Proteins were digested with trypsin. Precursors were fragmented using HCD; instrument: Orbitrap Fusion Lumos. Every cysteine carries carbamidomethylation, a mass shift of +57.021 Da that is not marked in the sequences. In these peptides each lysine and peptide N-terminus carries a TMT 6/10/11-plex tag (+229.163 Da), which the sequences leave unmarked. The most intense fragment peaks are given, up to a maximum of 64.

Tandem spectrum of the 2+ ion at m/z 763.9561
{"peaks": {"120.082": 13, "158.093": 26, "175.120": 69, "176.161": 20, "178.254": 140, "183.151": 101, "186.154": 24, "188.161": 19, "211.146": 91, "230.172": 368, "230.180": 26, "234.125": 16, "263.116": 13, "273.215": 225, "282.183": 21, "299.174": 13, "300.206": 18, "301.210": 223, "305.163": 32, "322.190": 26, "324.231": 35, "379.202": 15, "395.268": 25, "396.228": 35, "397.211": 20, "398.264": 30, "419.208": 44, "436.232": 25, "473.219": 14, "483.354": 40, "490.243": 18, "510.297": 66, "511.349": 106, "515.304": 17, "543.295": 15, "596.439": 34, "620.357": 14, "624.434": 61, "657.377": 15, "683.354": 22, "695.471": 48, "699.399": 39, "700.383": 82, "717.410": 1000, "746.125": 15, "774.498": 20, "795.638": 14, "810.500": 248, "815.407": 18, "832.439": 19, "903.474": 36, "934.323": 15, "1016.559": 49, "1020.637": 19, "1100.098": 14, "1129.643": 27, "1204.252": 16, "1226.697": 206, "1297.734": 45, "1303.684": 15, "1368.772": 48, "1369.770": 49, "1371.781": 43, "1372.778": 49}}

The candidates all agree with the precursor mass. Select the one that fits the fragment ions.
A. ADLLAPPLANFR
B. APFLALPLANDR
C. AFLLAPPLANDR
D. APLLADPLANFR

D; APLLADPLANFR.

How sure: 0.99
Matched peaks:
- 717.410: y_6
- 230.172: whole tag
- 810.500: b_6
- 273.215: a_1
- 301.210: b_1
- 1226.697: y_11
- 511.349: b_3
- 183.151: internal PL-CO
- 211.146: internal PL
- 700.383: y_6-NH3
- 175.120: y_1
- 510.297: internal PLLAD
- 624.434: b_4
- 1016.559: y_9
- 695.471: b_5
- 419.208: y_3-NH3
- 483.354: a_3
- 903.474: y_8
- 396.228: internal PLAN
- 324.231: internal PLL
- 596.439: a_4
- 305.163: y_2-NH3
- 398.264: b_2
- 1129.643: y_10
- 158.093: y_1-NH3
- 322.190: y_2
- 395.268: internal PLLA
- 436.232: y_3
- 282.183: internal PLA
- 397.211: internal LADP
- 832.439: y_7
- 1020.637: b_8
- 490.243: y_4-NH3
- 815.407: y_7-NH3
- 543.295: internal PLANF
- 620.357: y_5
- 299.174: internal LAN
- 120.082: imm F